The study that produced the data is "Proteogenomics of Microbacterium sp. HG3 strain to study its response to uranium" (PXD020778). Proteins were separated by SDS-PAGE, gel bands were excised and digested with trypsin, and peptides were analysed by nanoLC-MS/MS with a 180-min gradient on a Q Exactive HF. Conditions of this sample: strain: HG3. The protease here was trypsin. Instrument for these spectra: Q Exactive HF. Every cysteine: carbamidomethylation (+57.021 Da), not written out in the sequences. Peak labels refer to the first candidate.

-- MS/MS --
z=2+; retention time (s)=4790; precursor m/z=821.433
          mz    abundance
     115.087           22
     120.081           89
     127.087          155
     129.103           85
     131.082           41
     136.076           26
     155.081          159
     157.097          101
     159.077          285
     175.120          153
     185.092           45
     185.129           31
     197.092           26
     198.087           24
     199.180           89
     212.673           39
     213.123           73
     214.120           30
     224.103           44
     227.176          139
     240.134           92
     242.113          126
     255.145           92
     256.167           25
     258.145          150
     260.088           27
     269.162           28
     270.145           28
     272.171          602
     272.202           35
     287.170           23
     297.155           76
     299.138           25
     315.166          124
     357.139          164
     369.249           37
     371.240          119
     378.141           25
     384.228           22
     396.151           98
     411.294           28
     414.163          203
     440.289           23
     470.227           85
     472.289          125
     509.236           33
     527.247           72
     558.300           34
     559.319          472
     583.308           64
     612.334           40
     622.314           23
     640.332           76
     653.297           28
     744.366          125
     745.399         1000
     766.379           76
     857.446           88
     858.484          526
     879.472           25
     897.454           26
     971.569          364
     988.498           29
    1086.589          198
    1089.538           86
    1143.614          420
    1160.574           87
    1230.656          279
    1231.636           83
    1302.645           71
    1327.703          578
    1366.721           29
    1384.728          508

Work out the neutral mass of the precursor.
Subtract 1.00728 from the m/z and multiply the result by 2: 1640.851 Da.

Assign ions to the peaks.
175.120 → y1
272.171 → y2
371.240 → y3
472.289 → y4
559.319 → y5
745.399 → y6
858.484 → y7
971.569 → y8
1086.589 → y9
1143.614 → y10
1230.656 → y11
1327.703 → y12
1384.728 → y13
159.077 → b2
258.145 → b3
315.166 → b4
255.145 → y2-NH3
1366.721 → y13-H2O
240.134 → b3-H2O
297.155 → b4-H2O
766.379 → b9-H2O
131.082 → a2
287.170 → a4
127.087 → GP-CO internal
129.103 → GV-CO internal
155.081 → GP internal
157.097 → GV internal
185.092 → PS internal
199.180 → LI-CO internal
214.120 → GVG internal
224.103 → GPS-H2O internal
227.176 → LI internal
242.113 → GPS internal
260.088 → SGD internal
357.139 → PSGD internal
470.227 → PSGDL internal
583.308 → PSGDLI internal

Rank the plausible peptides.
TGVGPSGDLIWSTVPR
Reliability: 0.99

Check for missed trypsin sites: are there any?
No missed cleavages.

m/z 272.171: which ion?
Peak at m/z 272.171, assigned y2: the last 2 residues (PR), charge 1+.

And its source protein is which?
AI-2E family transporter (NMQ05_12150, A0ACD4B3F3, Microbacterium maritypicum), residues 376 to 391; the same sequence is also encoded elsewhere (other genes: 1).

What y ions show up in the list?
y1, y2, y3, y4, y5, y6, y7, y8, y9, y10, y11, y12 and y13.